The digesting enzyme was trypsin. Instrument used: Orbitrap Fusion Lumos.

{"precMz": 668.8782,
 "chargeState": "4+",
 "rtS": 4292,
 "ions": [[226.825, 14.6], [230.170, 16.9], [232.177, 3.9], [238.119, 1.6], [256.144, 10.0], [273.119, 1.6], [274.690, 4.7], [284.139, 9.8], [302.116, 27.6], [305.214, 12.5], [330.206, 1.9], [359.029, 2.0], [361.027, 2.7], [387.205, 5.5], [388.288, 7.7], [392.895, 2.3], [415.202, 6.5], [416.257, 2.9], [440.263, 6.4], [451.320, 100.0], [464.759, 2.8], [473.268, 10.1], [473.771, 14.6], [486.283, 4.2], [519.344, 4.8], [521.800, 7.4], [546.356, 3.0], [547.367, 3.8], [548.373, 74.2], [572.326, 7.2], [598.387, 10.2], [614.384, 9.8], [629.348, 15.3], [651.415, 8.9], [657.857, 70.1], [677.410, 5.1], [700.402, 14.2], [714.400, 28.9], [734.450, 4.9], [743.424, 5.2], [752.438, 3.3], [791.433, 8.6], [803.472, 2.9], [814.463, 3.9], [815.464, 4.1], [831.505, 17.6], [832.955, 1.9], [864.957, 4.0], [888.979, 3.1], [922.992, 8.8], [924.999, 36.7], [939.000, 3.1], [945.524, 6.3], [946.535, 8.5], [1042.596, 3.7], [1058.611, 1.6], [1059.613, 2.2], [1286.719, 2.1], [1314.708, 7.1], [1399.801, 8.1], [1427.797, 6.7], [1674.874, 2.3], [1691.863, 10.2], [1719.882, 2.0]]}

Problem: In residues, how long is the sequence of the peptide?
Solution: 21 residues in total.

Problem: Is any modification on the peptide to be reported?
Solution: Yes. On the peptide: a TMTpro tag on the N-terminus, oxidation on M16 and a TMTpro tag on K21.

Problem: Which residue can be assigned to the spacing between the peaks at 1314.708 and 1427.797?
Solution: The two peaks differ by 113.089; this matches leucine or isoleucine (L/I), residue mass 113.084.

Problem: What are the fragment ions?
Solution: 451.320 -> y1; 548.373 -> y2; 274.690 -> y2 2+; 734.450 -> y3; 831.505 -> y4; 416.257 -> y4 2+; 803.472 -> b5; 486.283 -> b7 2+; 1042.596 -> b8; 521.800 -> b8 2+; 572.326 -> b9 2+; 629.348 -> b11 2+; 1314.708 -> b12; 657.857 -> b12 2+; 1427.797 -> b13; 714.400 -> b13 2+; 791.433 -> b15 2+; 864.957 -> b16 2+; 1286.719 -> a12; 1399.801 -> a13; 256.144 -> internal PW-CO; 273.119 -> internal TGGG; 284.139 -> internal PW; 302.116 -> internal PGM[Oxidation]; 415.202 -> internal IPGM[Oxidation]; 305.214 -> tag ion

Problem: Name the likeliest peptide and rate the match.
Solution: [TMTpro]-RAEAAPAATGGGIPGM[Oxidation]LPWPK[TMTpro] (99%)
Probably mixed in: [TMTpro]-TITGPNGLMAEYK[TMTpro], charge 3, m/z 668.38; its peaks: 519.344 -> b2; 614.384 -> y2; 677.410 -> b4; 743.424 -> y3; 814.463 -> y4; 1058.611 -> b8